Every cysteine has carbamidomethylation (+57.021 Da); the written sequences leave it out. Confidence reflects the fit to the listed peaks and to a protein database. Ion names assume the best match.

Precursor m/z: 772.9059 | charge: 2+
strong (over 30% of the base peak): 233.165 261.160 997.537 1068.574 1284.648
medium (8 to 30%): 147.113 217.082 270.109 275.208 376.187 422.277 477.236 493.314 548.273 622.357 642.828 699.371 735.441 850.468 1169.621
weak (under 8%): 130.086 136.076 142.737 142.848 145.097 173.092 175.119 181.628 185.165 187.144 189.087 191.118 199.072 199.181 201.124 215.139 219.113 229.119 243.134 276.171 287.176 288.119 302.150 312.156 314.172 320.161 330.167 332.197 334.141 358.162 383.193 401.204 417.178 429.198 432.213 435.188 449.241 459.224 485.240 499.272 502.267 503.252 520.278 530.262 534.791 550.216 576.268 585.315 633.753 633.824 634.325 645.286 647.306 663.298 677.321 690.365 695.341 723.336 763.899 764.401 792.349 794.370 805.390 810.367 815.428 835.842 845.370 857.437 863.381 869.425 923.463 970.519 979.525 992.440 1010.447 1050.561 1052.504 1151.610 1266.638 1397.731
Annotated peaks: 130.086 is y1-NH3; 145.097 is int(TA-CO); 147.113 is y1; 173.092 is int(TA); 189.087 is int(DT-CO); 191.118 is int(AF-CO); 199.072 is int(DT-H2O); 201.124 is int(LD-CO); 215.139 is int(LE-CO); 217.082 is int(DT); 219.113 is int(AF); 229.119 is int(LD); 233.165 is a2; 243.134 is int(LE); 261.160 is b2; 270.109 is int(DTA-H2O); 275.208 is y2; 276.171 is int(FK); 288.119 is int(DTA); 302.150 is int(TAF-H2O); 312.156 is int(LDT-H2O); 314.172 is int(LEA); 320.161 is int(TAF); 330.167 is int(LDT); 334.141 is int(AFD); 358.162 is int(DLE); 376.187 is b3; 401.204 is int(LDTA); 422.277 is y3; 429.198 is int(DLEA); 435.188 is int(DTAF); 449.241 is a4; 459.224 is b4-H2O; 477.236 is b4; 493.314 is y4; 499.272 is y8²⁺; 520.278 is a5; 530.262 is b5-H2O; 534.791 is y9²⁺; 548.273 is b5; 585.315 is y10²⁺; 622.357 is y5; 633.824 is y11-H2O²⁺; 634.325 is y11-H2O²⁺+i; 642.828 is y11²⁺; 690.365 is y12-H2O²⁺; 695.341 is b6; 699.371 is y12²⁺; 735.441 is y6; 763.899 is precursor-H2O²⁺; 764.401 is precursor-H2O²⁺+i; 810.367 is b7; 850.468 is y7; 979.525 is y8-H2O; 997.537 is y8; 1050.561 is y9-H2O; 1052.504 is b9; 1068.574 is y9; 1151.610 is y10-H2O; 1169.621 is y10; 1266.638 is y11-H2O; 1284.648 is y11; 1397.731 is y12
Assignment: FLDTAFDLEAFKK, firm
Modifications: none; Formula: C74H109N15O21; Calculated monoisotopic mass: 1543.7922 Da; Precursor mass error: +3.2 ppm; Share of listed intensity explained: 87%; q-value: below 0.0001

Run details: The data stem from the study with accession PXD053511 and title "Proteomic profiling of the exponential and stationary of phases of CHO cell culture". Organism of origin: Cricetulus griseus. Sample details: strain: CHO-K1GS (non-antibody producing); material: cell pellet; medium: CD FortiCHO with 4 mM L-glutamine; treatment: cycloheximide before harvest; dose: 100 µg/ml for 5 min; time: 96 h (exponential phase). Proteolysis: trypsin. Instrument used: Orbitrap Eclipse. Fragmentation used: HCD.